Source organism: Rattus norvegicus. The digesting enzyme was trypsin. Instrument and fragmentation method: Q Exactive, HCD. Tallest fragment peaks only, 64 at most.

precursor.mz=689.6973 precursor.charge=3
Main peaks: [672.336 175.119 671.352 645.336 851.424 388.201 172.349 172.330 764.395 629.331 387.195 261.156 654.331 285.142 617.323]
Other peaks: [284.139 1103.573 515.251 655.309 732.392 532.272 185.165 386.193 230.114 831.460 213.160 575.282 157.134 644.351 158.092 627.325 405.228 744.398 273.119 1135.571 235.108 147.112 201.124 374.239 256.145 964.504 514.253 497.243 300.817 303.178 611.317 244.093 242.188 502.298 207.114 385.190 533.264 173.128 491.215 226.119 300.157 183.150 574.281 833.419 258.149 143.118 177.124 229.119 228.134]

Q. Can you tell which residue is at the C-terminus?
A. Residue: lysine (K).

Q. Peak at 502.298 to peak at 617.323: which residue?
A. They sit 115.025 apart, and that matches aspartate (D) (residue mass 115.027).

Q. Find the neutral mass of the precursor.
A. 2066.070 Da. Working: subtract the proton mass 1.00728 from the m/z, then multiply by 3.

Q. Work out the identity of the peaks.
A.
147.112,y1
261.156,y2
374.239,y3
502.298,y4
617.323,y5
764.395,y6
851.424,y7
964.504,y8
1135.571,y10
242.188,b2
732.392,b6
831.460,b7
1103.573,b10
833.419,y7-H2O

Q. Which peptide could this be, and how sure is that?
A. IKVDEFVTGNLSFDQINK (0.99)

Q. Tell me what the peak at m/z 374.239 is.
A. Assignment for m/z 374.239: y3, i.e. the last 3 residues (INK), charge 1+.

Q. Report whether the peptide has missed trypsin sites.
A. Uncut after K2; total 1.

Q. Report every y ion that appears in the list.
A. y1, y2, y3, y4, y5, y6, y7, y8 and y10.